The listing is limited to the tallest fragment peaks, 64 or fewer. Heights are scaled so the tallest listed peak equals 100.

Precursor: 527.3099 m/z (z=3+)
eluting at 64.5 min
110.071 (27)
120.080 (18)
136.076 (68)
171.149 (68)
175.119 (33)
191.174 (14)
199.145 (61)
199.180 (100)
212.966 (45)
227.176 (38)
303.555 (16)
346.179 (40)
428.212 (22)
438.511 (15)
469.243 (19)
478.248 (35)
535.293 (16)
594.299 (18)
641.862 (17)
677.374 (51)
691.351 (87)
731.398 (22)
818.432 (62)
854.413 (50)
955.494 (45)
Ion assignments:
| m/z | ion |
|---|---|
| 175.12 | y1 |
| 731.40 | y6 |
| 818.43 | y7 |
| 955.49 | y8 |
| 478.25 | y8²⁺ |
| 641.86 | y11²⁺ |
| 677.37 | y12²⁺ |
| 227.18 | b2 |
| 469.24 | y8-H2O²⁺ |
| 199.18 | a2 |
| 110.07 | imm H |
Match: LLATLLHSSQLVER
Confidence: 90%
Modified residues: none | Chemical formula: C70H122N20O21 | Calculated mass: 1578.9093 Da | Precursor error: -0.9 ppm | Intensity explained: 45% | Protein's organism: Bos taurus | Measured neutral mass: 1578.908 Da | Order taken from the database: T4-L6, S9-E13

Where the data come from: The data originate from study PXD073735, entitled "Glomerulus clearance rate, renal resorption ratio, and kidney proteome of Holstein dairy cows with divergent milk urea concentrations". Derived from Bos taurus. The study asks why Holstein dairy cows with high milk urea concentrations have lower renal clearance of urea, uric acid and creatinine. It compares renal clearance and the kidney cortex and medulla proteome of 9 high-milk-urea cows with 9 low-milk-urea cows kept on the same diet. Sample details: strain: German Holstein; material: kidney cortex and medulla; medium: total mixed ration, 15% crude protein. Enzymatic digestion was performed using trypsin. For these measurements the instrument was Q Exactive HF.